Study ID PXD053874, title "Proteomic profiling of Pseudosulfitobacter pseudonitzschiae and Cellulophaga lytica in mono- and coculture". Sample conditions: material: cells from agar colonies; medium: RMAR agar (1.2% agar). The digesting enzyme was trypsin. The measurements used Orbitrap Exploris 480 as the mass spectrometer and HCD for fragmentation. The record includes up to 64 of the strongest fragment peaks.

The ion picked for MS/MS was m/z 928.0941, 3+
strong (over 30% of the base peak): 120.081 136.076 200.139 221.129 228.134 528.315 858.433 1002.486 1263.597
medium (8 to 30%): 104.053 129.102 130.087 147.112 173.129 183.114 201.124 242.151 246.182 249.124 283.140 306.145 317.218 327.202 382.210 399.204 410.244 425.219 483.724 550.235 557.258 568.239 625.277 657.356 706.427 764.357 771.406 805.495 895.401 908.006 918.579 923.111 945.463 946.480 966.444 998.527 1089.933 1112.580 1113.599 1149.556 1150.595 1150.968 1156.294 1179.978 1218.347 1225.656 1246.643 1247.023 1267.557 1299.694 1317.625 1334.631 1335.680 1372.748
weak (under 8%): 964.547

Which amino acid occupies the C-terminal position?
K, that is, lysine.

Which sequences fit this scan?
TFGFDPVMAMTSYANFGSSNEPNAVK (almost certain)

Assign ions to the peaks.
104.053 is imm. M, 120.081 is imm. F, 129.102 is y1-H2O+, 130.087 is y1-NH3+, 136.076 is imm. Y, 147.112 is y1+, 221.129 is a2+, 246.182 is y2+, 249.124 is b2+, 283.140 is int. PNA, 306.145 is b3+, 317.218 is y3+, 382.210 is int. PNAV, 399.204 is int. PVMA, 528.315 is y5+, 550.235 is b5-H2O+, 568.239 is b5+, 657.356 is y6+, 764.357 is b7+, 771.406 is y7+, 858.433 is y8+, 895.401 is b8+, 945.463 is y9+, 966.444 is b9+, 1002.486 is y10+, 1149.556 is y11+, 1263.597 is y12+, 1267.557 is y24++, 1334.631 is y13+